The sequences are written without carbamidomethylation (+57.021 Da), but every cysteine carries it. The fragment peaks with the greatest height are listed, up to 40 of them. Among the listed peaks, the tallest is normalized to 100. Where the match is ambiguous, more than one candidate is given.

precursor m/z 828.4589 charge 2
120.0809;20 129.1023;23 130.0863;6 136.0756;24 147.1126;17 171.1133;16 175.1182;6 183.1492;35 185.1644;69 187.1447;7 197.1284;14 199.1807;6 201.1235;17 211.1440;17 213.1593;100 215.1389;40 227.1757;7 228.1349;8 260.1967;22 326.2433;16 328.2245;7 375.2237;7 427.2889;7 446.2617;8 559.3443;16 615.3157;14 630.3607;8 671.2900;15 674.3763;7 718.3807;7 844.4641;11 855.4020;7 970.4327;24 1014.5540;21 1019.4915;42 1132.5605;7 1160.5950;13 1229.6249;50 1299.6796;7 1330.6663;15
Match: VLITPISEEDLADIK (prob. 0.99)
Modified residues: none
Precursor error: +0.2 ppm
Order not fixed by the main ion series: V1-L2, P5-I6, S7-E9
Peak assignments: 147.1126 is y1, 260.1967 is y2, 375.2237 is y3, 446.2617 is y4, 559.3443 is y5, 674.3763 is y6, 1019.4915 is y9, 1229.6249 is y11, 615.3157 is y11 2+, 1330.6663 is y12, 213.1593 is b2, 326.2433 is b3, 427.2889 is b4, 129.1023 is y1-H2O, 130.0863 is y1-NH3, 185.1644 is a2, 183.1492 is int(PI-CO), 187.1447 is int(IT-CO), 197.1284 is int(IT-H2O), 199.1807 is int(LI-CO), 201.1235 is int(IS), 211.1440 is int(PI), 215.1389 is int(IT), 227.1757 is int(LI), 328.2245 is int(LIT), 671.2900 is int(PISEED)

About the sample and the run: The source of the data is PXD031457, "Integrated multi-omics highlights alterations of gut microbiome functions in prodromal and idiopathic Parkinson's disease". The sample: organism: human gut metagenome; material: feces. Proteins were digested with trypsin. The mass spectrometer was Q Exactive HF.